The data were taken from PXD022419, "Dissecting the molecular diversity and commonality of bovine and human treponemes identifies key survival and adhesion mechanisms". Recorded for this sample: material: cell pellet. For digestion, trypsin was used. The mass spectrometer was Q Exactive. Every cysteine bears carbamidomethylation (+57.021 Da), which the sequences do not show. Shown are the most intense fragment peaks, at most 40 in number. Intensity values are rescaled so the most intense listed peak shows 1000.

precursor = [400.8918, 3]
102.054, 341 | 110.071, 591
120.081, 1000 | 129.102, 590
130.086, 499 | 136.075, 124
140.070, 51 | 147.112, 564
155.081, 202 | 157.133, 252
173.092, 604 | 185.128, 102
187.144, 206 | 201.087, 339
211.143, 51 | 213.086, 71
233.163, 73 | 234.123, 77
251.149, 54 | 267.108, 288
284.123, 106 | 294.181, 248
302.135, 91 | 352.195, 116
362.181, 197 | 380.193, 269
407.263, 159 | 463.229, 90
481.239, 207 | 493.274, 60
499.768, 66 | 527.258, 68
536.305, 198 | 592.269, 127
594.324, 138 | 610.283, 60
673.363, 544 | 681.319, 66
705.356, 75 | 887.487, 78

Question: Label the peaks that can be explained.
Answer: 147.112 (y1) | 294.181 (y2) | 407.263 (y3) | 536.305 (y4) | 673.363 (y5) | 887.487 (y7) | 185.128 (b2) | 129.102 (y1-H2O) | 130.086 (y1-NH3) | 499.768 (y8-H2O++) | 157.133 (a2) | 173.092 (internal-AE-CO) | 201.087 (internal-AE) | 251.149 (internal-LH) | 267.108 (internal-HE) | 284.123 (internal-AET-H2O) | 302.135 (internal-AET) | 352.195 (internal-TLH) | 362.181 (internal-LHE-H2O) | 380.193 (internal-LHE) | 481.239 (internal-ETLH) | 493.274 (internal-LHEL) | 527.258 (internal-HELF) | 102.054 (imm(E)) | 110.071 (imm(H)) | 120.081 (imm(F))

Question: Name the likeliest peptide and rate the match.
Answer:
#1 IAETLHELFK [near certain, 99%]